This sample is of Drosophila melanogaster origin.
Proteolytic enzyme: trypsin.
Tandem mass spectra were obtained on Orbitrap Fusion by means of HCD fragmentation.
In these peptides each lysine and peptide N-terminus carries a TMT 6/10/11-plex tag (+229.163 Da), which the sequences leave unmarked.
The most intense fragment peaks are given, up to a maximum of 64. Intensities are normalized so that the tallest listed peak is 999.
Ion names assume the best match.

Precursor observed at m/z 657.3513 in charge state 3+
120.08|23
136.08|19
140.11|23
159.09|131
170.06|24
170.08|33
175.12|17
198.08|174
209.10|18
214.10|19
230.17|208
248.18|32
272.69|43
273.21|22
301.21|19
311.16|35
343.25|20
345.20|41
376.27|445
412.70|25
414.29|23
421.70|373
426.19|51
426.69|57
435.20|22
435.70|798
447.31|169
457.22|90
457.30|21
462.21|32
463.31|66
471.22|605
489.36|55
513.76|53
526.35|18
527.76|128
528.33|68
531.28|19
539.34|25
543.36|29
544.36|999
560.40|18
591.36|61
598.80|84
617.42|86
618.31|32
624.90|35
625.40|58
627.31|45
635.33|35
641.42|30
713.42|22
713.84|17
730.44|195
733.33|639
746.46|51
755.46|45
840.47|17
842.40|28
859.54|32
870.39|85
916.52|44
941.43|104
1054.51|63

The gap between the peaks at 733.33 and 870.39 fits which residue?
It works out to 137.06, which fits histidine (H) (residue mass 137.06).

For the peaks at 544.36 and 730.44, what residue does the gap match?
A difference of 186.08 is observed; it matches tryptophan (W), residue mass 186.08.

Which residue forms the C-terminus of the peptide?
Lysine, K.

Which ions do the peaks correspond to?
544.36 [y3]; 435.70 [b5++]; 733.33 [b4]; 471.22 [b6++]; 376.27 [y1]; 230.17 [tag ion]; 730.44 [y4]; 447.31 [y2]; 159.09 [immonium W]; 527.76 [b7++]; 941.43 [b6]; 870.39 [b5]; 1054.51 [b7]; 426.69 [b5-H2O++]; 916.52 [y5]; 272.69 [y3++]; 345.20 [b1]; 618.31 [b3]; 462.21 [b6-H2O++]; 842.40 [a5]; 713.42 [y4-NH3]; 531.28 [b2]; 526.35 [y3-H2O]; 209.10 [internal HA]; 713.84 [b9++]

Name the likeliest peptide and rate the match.
DWSDHALWWPAK
Reliability: very strong
Not ruled out: none close

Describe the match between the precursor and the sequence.
The deviation from the calculated m/z of 657.3490 is +3.5 ppm.

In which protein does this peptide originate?
Unc-112-related protein (Fit1, Q9VZI3), residues 47 to 58.